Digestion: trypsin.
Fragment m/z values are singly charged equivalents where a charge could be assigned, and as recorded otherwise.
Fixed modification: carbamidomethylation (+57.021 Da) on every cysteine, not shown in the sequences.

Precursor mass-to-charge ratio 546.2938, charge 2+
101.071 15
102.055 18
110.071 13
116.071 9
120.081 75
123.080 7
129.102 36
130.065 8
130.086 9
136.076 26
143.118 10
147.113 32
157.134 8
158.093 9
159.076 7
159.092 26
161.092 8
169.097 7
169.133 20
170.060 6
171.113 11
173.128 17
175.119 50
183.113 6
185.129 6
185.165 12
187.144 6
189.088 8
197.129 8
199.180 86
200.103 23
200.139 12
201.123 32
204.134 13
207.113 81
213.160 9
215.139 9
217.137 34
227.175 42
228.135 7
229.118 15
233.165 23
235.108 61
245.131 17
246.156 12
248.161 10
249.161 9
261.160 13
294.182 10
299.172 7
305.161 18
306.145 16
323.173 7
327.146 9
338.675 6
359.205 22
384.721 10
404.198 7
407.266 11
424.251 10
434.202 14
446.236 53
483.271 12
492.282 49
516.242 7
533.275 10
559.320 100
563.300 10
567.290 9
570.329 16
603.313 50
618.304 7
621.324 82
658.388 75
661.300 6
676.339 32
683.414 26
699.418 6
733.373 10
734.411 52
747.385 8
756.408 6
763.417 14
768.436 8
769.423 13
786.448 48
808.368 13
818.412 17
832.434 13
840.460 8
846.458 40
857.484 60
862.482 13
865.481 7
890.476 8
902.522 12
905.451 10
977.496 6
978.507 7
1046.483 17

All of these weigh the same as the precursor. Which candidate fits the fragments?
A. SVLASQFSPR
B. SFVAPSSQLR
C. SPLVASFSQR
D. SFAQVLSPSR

D, namely SFAQVLSPSR. Per candidate, the matched b and y ions number 3 for A, 4 for B, 1 for C and 11 for D.

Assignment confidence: 99%
Identified fragments:
y1	175.12
y3	359.21
y4	446.24
y5	559.32
y6	658.39
y7	786.45
y8	857.48
b2	235.11
b3	306.15
b4	434.20
b5	533.28
y1-NH3	158.09
y7-H2O	768.44
y7-NH3	769.42
y7-H2O^2	384.72
y8-NH3	840.46
b5-NH3	516.24
a2	207.11
int. AQV	299.17
immonium Q	101.07
immonium F	120.08